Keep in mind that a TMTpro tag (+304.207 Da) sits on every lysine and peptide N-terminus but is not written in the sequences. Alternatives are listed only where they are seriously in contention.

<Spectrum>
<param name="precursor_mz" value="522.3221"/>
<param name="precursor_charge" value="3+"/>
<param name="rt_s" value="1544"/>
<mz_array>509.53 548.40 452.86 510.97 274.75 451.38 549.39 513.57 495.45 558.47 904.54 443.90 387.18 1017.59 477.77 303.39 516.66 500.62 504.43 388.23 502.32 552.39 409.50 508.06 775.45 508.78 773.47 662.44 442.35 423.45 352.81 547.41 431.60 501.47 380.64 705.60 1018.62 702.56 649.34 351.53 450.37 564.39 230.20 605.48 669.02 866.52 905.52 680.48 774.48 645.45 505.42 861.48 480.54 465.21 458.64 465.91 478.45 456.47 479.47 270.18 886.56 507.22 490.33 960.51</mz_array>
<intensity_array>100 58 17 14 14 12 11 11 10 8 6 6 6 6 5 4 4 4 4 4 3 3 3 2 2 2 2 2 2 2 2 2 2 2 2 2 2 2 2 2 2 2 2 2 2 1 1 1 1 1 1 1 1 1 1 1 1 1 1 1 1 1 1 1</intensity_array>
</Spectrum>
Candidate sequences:
1. EIDELIPK, 80%
2. ELEDLIPK, 10%
The evidence is split between these peptides.
Measured neutral mass: 1563.944 Da
Annotation under the best match: 274.75 y2++, 451.38 y1, 509.53 b6++, 547.41 b2, 548.40 y2, 549.39 y2 iso1, 662.44 b3, 773.47 b4-H2O, 904.54 b5, 905.52 b5 iso1, 1017.59 b6

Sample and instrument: Sample: Homo sapiens. HEK293T cells were subjected to Torin1 treatment or withdrawal of single amino acids, and newly synthesized proteins were labelled with azidohomoalanine, enriched on streptavidin and quantified by TMTpro 16plex. The sample: strain: HEK293T; material: cultured cells; extract: AHA-labelled newly synthesized proteins, streptavidin enrichment. Protease: trypsin. How were the spectra acquired? On Orbitrap Fusion Lumos, using CID. Fragment m/z values are accurate only to about 0.5.